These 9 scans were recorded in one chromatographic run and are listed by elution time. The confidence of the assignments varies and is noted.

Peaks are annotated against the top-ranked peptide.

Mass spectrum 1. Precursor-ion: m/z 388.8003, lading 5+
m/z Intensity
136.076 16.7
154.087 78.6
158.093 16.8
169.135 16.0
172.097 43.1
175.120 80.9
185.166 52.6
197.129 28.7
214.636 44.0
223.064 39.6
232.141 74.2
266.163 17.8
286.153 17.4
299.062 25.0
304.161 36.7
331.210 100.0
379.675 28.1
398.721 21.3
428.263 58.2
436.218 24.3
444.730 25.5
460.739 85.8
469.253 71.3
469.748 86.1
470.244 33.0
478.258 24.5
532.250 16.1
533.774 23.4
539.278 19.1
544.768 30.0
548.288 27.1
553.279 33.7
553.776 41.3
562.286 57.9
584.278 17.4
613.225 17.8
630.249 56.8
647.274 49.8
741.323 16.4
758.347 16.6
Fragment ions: 175.120: y1 +R; 304.161: y2 +E; 532.250: y4 +NN; 647.274: y5 +D; 444.730: y7(2+) +LK; 470.244: b12(3+); 158.093: y1-17; 286.153: y2-18; 630.249: y5-17; 758.347: y6-17; 379.675: y6-17(2+); 436.218: y7-17(2+); 185.166: a2
First choice: IVHKGDEC(+57.02)ILKDNNER
How sure: 0.90
Mass error: +3.6 ppm
Matched intensity: 29%
Bonds covered: 5 of 15
Precursor neutral mass: 1938.965 Da

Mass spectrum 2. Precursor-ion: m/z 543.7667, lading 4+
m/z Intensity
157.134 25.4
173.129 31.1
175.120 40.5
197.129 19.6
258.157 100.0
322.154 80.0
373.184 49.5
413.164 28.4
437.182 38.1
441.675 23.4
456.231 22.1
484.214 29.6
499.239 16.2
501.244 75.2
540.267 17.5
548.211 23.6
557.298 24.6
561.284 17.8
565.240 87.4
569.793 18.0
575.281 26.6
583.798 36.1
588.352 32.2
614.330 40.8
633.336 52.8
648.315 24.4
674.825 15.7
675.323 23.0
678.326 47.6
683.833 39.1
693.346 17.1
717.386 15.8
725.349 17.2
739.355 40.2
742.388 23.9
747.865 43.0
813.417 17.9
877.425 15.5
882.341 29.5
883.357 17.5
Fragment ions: 175.120: y1 +R; 322.154: y2 +M(+15.99); 437.182: y3 +D; 565.240: y4 +Q; 678.326: y5 +I; 877.425: y7 +AQ; 693.346: y11(2+); 557.298: b5; 583.798: b10(2+); 648.315: b11(2+) +E; 683.833: b12(2+) +A; 456.231: b12(3+); 747.865: b13(2+) +Q; 258.157: y2-64; 373.184: y3-64; 501.244: y4-64; 548.211: y4-17; 614.330: y5-64; 742.388: y6-64; 540.267: b5-17; 575.281: b10-17(2+); 674.825: b12-18(2+); 675.323: b12-17(2+); 739.355: b13-17(2+)
First choice: KALEDETKNHEAQIQDM(+15.99)R
How sure: 0.99
Mass error: +4.6 ppm
Matched intensity: 71%
Bonds covered: 10 of 17
From protein: Myosin-10 (Myh10, Q61879)
Precursor neutral mass: 2171.038 Da

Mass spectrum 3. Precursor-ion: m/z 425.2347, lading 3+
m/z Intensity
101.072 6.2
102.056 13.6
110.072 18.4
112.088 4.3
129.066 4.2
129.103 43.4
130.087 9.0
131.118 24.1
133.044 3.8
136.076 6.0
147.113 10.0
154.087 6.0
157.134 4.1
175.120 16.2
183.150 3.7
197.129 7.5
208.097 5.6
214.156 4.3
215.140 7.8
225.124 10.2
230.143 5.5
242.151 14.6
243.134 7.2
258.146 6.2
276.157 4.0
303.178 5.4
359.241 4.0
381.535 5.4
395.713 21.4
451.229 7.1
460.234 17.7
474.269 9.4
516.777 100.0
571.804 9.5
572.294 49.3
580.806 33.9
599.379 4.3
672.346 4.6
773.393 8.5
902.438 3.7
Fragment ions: 175.120: y1 +R; 303.178: y2 +Q; 230.143: y3(2+) +R; 395.713: y6(2+) +TTE; 460.234: y7(2+) +E; 516.777: y8(2+) +L; 580.806: y9(2+) +Q; 242.151: b2 +LQ; 672.346: y5-17; 773.393: y6-17; 902.438: y7-17; 451.229: y7-18(2+); 571.804: y9-18(2+); 572.294: y9-17(2+); 225.124: b2-17; 214.156: a2; 215.140: int(LE-28); 243.134: int(LE); 101.072: Q immonium; 102.056: E immonium; 112.088: R-17 immonium
First choice: LQLETTERQR
How sure: 0.99
Mass error: +2.9 ppm
Matched intensity: 66%
Bonds covered: 7 of 9
From protein: Plectin (Plec, Q9QXS1)
Precursor neutral mass: 1272.682 Da

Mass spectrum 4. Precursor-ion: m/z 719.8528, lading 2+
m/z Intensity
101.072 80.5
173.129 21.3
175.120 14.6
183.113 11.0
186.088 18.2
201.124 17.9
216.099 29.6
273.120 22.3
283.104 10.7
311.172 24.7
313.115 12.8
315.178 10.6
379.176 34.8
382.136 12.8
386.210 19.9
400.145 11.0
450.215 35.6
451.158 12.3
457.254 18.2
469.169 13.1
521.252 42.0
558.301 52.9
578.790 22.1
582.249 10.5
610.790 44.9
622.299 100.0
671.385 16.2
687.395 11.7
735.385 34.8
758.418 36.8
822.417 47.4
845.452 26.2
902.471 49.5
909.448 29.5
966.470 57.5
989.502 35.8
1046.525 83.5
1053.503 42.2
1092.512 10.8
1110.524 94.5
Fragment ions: 175.120: y1 +R; 379.176: y3 +GM(+15.99); 450.215: y4 +A; 521.252: y5 +A; 622.299: y6 +T; 735.385: y7 +I; 822.417: y8 +S; 909.448: y9 +S; 966.470: y10 +G; 1053.503: y11 +S; 1110.524: y12 +G; 201.124: b2 +LS; 989.502: b11; 315.178: y3-64; 457.254: y5-64; 558.301: y6-64; 671.385: y7-64; 758.418: y8-64; 845.452: y9-64; 902.471: y10-64; 1046.525: y12-64; 1092.512: y12-18; 610.790: y13-18(2+); 183.113: b2-18; 311.172: b3-18; 173.129: a2; 186.088: int(QG); 216.099: int(SQ); 273.120: int(SQG); 101.072: Q immonium
First choice: LSQGSGSSITAAGM(+15.99)R
How sure: 0.99
Mass error: +2.0 ppm
Matched intensity: 89%
Bonds covered: 12 of 14
Precursor neutral mass: 1437.691 Da

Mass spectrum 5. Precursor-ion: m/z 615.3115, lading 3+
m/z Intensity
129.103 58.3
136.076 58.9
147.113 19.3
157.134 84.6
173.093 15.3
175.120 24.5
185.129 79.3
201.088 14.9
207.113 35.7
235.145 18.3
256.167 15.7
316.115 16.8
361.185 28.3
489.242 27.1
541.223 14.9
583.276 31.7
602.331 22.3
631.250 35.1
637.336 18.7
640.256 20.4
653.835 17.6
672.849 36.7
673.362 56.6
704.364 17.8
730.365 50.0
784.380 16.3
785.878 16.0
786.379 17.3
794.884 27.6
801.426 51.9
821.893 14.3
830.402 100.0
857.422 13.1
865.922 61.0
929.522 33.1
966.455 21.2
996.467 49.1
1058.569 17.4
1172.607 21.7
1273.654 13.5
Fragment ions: 175.120: y1 +R; 361.185: y3 +GE; 489.242: y4 +Q; 602.331: y5 +L; 673.362: y6 +A; 801.426: y7 +Q; 929.522: y8 +K; 1058.569: y9 +E; 1172.607: y10 +N; 1273.654: y11 +T; 637.336: y11(2+); 672.849: y12(2+) +A; 730.365: y13(2+) +D; 794.884: y14(2+) +E; 830.402: y15(2+) +A; 865.922: y16(2+) +A; 185.129: b2 +LA; 256.167: b3 +A; 785.878: y14-18(2+); 786.379: y14-17(2+); 821.893: y15-17(2+); 157.134: a2; 173.093: int(AT); 201.088: int(AE); 316.115: int(AED)
First choice: LAAEDATNEKQALQGER
How sure: 0.99
Mass error: +3.0 ppm
Matched intensity: 67%
Bonds covered: 15 of 16
Precursor neutral mass: 1842.913 Da

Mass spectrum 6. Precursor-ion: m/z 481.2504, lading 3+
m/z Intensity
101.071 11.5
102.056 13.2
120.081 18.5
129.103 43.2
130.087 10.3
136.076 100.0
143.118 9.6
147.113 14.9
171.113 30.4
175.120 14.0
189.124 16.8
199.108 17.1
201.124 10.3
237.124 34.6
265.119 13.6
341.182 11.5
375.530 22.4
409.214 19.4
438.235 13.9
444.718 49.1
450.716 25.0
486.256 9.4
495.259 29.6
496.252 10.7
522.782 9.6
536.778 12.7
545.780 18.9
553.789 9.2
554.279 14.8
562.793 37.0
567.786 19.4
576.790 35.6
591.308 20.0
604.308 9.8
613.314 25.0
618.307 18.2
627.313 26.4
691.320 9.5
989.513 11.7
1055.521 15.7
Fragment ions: 189.124: y2 +VA; 199.108: b2 +TP; 989.513: b8; 495.259: b8(2+); 545.780: b9(2+) +T; 627.313: b10(2+) +Y; 613.314: y10-18(2+); 486.256: b8-18(2+); 536.778: b9-18(2+); 618.307: b10-18(2+); 171.113: a2; 102.056: E immonium; 136.076: Y immonium
First choice: TPEDRKVYTYVA
How sure: 0.90
Mass error: +3.1 ppm
Matched intensity: 39%
Bonds covered: 4 of 11
Precursor neutral mass: 1440.729 Da

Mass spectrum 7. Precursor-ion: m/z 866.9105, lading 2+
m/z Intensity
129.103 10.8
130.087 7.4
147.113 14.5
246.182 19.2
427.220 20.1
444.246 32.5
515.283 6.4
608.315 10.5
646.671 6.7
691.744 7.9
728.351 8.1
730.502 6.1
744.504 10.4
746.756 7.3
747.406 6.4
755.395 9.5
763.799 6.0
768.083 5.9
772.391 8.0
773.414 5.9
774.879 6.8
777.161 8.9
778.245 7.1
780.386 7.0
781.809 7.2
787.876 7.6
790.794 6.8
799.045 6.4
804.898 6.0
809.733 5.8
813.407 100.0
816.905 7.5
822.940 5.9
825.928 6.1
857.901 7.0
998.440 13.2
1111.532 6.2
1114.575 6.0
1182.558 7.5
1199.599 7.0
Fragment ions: no ion series assigned
First choice: unassigned
Precursor neutral mass: 1731.806 Da

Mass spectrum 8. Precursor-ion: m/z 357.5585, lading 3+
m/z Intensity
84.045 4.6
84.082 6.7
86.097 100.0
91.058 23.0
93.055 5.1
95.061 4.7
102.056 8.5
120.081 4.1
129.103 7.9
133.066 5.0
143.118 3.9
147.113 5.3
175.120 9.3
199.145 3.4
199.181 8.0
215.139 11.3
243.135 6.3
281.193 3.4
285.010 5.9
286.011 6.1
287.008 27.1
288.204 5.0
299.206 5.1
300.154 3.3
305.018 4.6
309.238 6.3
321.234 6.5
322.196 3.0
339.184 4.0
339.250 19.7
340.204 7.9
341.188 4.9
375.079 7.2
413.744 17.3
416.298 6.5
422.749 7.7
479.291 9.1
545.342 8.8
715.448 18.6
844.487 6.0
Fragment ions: 175.120: y1 +R; 288.204: y2 +L; 416.298: y3 +K; 545.342: y4 +E; 715.448: y6 +GL; 844.487: y7 +E; 422.749: y7(2+); 479.291: y8(2+) +L; 413.744: y7-18(2+); 199.181: a2; 215.139: int(LE-28); 243.135: int(LE); 300.154: int(LEG); 84.045: E-18 immonium; 84.082: K-17 immonium; 86.097: L/I immonium; 102.056: E immonium
First choice: ILEGLEKLR
How sure: 0.99
Mass error: +3.8 ppm
Matched intensity: 58%
Bonds covered: 7 of 8
Precursor neutral mass: 1069.654 Da

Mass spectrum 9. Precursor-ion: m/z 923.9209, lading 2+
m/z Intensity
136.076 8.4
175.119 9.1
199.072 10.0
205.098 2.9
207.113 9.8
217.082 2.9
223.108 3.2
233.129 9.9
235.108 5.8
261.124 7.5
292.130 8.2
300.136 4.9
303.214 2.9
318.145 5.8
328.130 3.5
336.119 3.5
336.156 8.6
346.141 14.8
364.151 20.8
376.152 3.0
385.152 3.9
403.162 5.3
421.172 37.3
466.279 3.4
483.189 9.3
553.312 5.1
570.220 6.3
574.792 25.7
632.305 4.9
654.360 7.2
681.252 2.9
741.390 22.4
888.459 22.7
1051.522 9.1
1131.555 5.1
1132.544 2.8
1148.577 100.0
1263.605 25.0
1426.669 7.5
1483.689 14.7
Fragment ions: 175.119: y1 +R; 303.214: y2 +K; 466.279: y3 +Y; 553.312: y4 +S; 654.360: y5 +T; 741.390: y6 +S; 888.459: y7 +F; 1051.522: y8 +Y; 1148.577: y9 +P; 574.792: y9(2+); 1263.605: y10 +D; 632.305: y10(2+); 1426.669: y11 +Y; 1483.689: y12 +G; 217.082: b2 +(+42.01)-SS; 364.151: b3 +F; 421.172: b4 +G; 1131.555: y9-17; 199.072: b2-18; 346.141: b3-18; 403.162: b4-18; 681.252: b6-18; 336.156: a3; 205.098: int(FG); 207.113: int(SF-28); 233.129: int(PY-28); 235.108: int(SF); 261.124: int(PY); 292.130: int(SFG); 336.119: int(GYD); 376.152: int(YDP); 483.189: int(FGYD); 136.076: Y immonium
First choice: (+42.01)-SSFGYDPYFSTSYKR
How sure: 0.99
Mass error: +3.4 ppm
Matched intensity: 93%
Bonds covered: 13 of 14
From protein: Neurofilament light polypeptide (Nefl, P08551)
Precursor neutral mass: 1845.827 Da

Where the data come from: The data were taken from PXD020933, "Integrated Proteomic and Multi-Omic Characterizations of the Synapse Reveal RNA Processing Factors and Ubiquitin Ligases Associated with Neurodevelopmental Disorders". Organisms in this study: Homo sapiens and Mus musculus. Sample details: material: cortex; genotype: wild type; treatment: immunoprecipitation with anti-CUL3; time: adult; extract: immunoprecipitate. The peptides come from proteins digested with trypsin. Tandem mass spectra were obtained on Q Exactive by means of HCD fragmentation.